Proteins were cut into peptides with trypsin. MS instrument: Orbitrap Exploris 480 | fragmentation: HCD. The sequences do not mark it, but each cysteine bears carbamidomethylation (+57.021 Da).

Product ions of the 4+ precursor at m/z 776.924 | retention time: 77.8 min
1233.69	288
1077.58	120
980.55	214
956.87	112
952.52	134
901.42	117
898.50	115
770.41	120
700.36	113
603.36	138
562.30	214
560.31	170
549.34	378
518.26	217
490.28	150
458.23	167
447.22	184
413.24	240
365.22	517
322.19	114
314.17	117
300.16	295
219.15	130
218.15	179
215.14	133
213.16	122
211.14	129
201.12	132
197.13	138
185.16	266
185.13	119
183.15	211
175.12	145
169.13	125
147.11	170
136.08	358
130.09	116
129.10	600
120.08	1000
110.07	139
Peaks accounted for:
147.11,y1 +K
770.41,y6
980.55,y8 +PI
1233.69,y11 +PGV
322.19,b3 +LHA
490.28,b5 +PA
603.36,b6 +I
129.10,y1-18
130.09,y1-17
560.31,y10-17^2
314.17,internal-LAE
562.30,internal-PVDHL
110.07,immonium H
120.08,immonium F
136.08,immonium Y
Top hit: LHAPAIQGFFDIPVDHLPGVPILAEYFK
Estimated confidence: 0.90
Chemical formula: C151H222N34O37; Theoretical neutral mass: 3103.6535 Da; Intensity explained: 46%; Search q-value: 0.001; Observed mass: 3103.667 Da